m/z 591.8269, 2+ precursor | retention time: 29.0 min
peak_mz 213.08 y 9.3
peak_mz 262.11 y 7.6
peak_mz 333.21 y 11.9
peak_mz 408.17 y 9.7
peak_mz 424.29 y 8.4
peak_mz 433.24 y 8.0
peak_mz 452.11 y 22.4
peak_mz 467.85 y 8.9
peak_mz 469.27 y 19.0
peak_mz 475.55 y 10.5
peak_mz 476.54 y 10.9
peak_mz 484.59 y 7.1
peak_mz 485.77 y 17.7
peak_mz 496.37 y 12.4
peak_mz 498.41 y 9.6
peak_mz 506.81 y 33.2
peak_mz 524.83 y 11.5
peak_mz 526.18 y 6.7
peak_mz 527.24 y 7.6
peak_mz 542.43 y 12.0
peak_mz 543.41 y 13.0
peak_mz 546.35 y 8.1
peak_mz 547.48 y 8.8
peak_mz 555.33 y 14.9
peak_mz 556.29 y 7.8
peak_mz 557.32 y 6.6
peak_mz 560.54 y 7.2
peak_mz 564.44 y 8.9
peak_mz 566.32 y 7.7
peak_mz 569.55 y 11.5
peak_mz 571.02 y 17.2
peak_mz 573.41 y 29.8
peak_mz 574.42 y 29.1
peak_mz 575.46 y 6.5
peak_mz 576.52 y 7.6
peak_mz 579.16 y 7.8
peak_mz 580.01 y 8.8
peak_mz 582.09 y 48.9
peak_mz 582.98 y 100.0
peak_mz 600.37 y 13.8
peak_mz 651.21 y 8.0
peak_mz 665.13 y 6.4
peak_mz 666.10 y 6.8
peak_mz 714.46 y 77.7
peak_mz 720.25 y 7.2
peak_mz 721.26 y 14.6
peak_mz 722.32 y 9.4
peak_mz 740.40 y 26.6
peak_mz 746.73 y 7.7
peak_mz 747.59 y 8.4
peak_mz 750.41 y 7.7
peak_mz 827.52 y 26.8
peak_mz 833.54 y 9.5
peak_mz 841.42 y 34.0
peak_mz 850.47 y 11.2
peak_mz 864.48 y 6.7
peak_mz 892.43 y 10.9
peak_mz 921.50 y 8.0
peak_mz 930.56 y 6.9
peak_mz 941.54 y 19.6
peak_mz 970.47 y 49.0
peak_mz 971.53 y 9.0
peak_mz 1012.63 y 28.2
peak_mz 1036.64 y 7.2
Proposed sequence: AVANINGPIADK, 0.99
Precursor error: -1.0 ppm
Bonds covered: 9 of 11
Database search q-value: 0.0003
Order not shown by the fragments: A1-V2, P8-I9
Fragment matches:
262.11  y2
333.21  y3
469.27  b5
506.81  y10 2+
543.41  y5
555.33  a6
566.32  b6-NH3
582.98  precursor-H2O 2+
600.37  y6
714.46  y7
720.25  b8-NH3
827.52  y8
833.54  b9-NH3
850.47  b9
921.50  b10
941.54  y9
1012.63  y10
1036.64  b11

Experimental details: Sample conditions: run type: fraction series; organism: Methanosaeta and Candidatus Velamenicoccus archaeovorus (enrichment culture); material: cells; medium: methanogenic medium with limonene as carbon source; extract: 10 000 S pellet (10kS cells); fraction: gel slice 10. The sample was digested using trypsin. Fragmentation: CID; instrument: LTQ Orbitrap Velos. Fragment m/z values are accurate only to about 0.5.